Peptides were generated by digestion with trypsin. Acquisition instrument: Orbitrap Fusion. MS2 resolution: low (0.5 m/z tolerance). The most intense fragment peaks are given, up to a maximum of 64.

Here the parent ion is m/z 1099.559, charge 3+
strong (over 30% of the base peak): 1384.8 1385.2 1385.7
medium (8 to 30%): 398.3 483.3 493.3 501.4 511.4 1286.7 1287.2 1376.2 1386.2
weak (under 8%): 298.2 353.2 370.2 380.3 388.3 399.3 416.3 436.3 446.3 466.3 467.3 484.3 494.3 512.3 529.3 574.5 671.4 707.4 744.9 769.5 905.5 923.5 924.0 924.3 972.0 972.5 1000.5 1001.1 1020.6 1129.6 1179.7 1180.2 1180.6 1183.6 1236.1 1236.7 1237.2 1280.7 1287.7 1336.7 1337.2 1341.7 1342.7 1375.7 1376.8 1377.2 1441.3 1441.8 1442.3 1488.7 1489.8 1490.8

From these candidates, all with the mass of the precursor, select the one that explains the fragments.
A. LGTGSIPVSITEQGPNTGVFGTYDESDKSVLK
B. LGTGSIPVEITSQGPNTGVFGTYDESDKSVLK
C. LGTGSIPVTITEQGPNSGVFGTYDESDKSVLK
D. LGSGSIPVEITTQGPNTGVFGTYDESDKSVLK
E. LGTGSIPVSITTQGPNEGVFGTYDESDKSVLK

The answer is LGTGSIPVTITEQGPNSGVFGTYDESDKSVLK, option C. How many b and y ions match? 15 for A, 15 for B, 20 for C, 11 for D and 15 for E.

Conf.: confident, 99%
Ions assigned:
m/z 398.3: b5-H2O
m/z 399.3: b5-H2O 13C
m/z 416.3: b5
m/z 446.3: y4
m/z 501.4: a6
m/z 511.4: b6-H2O
m/z 512.3: b6-H2O 13C
m/z 529.3: b6
m/z 574.5: y5
m/z 905.5: y8
m/z 972.0: y18^2
m/z 1000.5: y19^2
m/z 1020.6: y9
m/z 1179.7: y22^2
m/z 1183.6: y10
m/z 1236.1: y23^2
m/z 1280.7: b13-NH3
m/z 1286.7: y24^2
m/z 1341.7: y12
m/z 1342.7: y12 13C
m/z 1384.8: y26^2
m/z 1441.3: y27^2
m/z 1488.7: y13
m/z 1489.8: y13 13C